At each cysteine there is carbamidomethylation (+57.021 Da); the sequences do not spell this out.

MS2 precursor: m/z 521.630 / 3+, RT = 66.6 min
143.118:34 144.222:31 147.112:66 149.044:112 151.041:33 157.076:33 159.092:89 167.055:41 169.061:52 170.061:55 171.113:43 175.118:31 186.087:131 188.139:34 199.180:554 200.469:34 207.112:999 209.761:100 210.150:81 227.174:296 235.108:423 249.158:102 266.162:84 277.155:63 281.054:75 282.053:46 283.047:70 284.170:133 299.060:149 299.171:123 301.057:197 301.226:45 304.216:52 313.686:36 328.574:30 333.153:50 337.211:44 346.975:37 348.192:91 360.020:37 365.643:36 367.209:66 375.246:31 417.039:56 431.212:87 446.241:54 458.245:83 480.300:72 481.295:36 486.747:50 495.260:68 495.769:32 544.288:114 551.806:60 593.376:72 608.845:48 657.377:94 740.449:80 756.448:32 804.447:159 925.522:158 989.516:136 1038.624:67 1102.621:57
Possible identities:
1) AYILLGQFLLM(ox)HK	0.99
Molecular formula: C75H119N17O17S
Monoisotopic mass: 1561.8691 Da
Matched intensity: 70%
Bond coverage: 10 of 12
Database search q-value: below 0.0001
Species: Homo sapiens
Neutral mass: 1561.868 Da
Residues whose order the peaks leave open: A1-Y2, G6-Q7
Peak identities:
143.12	int. LG-CO
147.11	y1
171.11	int. LG
186.09	int. GQ
199.18	int. IL-CO
207.11	a2
227.17	int. IL
235.11	b2
249.16	int. YI-CO
266.16	y2-H2O
277.16	int. YI
284.17	y2
299.17	int. LGQ
333.15	int. GQF
348.19	b3
367.21	y3-CH4SO
431.21	y3
446.24	int. LGQF
458.25	y7-NH3(2+)
486.75	y8-NH3(2+)
495.26	y8(2+)
544.29	y4
551.81	y9(2+)
593.38	y5-CH4SO
657.38	y5
740.45	y6-CH4SO
804.45	y6
925.52	y8-CH4SO
989.52	y8
1102.62	y9

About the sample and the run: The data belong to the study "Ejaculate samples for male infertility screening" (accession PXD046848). The sample analysed here came from Homo sapiens. Experimental condition: material: spermatozoa; clinical group: healthy normozoospermic fertile. Digestion of the proteins employed trypsin. Acquired on Q Exactive HF.